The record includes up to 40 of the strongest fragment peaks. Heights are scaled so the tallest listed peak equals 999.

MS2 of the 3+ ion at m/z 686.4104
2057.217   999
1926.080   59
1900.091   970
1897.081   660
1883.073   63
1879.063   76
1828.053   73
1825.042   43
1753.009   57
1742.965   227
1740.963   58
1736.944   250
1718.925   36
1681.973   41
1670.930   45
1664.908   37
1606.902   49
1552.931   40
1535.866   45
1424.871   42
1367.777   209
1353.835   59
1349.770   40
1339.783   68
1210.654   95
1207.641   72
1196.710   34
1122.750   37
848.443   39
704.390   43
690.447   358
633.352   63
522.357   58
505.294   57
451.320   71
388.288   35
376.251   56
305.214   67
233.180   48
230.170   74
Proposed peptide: (tmtpro)-AEQAGSSK(tmtpro)PAAK(tmtpro) (prob. 99%)
Modifications: a TMTpro tag on the N-terminus, a TMTpro tag on K8 and a TMTpro tag on K12
Chemical formula: C71[13C]21H156N18[15N]6O27
Theoretical neutral mass: 2056.2098 Da
Mass error: -0.2 ppm
Share of listed intensity explained: 45%
Protein match: Protein bassoon (Bsn, O88778)
Location: 3853-3864
Organism: Rattus norvegicus
Peak labels: y(1) 451.320 | y(2) 522.357 | y(4) 690.447 | y(5) 1122.750 | y(8) 1353.835 | y(9) 1424.871 | y(10) 1552.931 | y(11) 1681.973 | b(1) 376.251 | b(2) 505.294 | b(3) 633.352 | b(4) 704.390 | b(6) 848.443 | b(8) 1367.777 | b(10) 1535.866 | b(11) 1606.902 | b(8)-H2O 1349.770 | a(8) 1339.783 | parent 2057.217 | intact tag 305.214

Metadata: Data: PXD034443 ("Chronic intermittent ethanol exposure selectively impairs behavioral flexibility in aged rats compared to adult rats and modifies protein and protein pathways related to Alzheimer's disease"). This sample is of Rattus norvegicus origin. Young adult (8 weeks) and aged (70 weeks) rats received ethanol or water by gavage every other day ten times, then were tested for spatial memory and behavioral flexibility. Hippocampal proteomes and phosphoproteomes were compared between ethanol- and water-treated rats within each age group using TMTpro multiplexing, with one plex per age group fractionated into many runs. The sample: material: hippocampus; time: aged (70 weeks old at start); tmt mix: ethanol gavage and water gavage rats; fraction: 6. Peptides were produced with trypsin as the protease. Recorded on Q Exactive HF.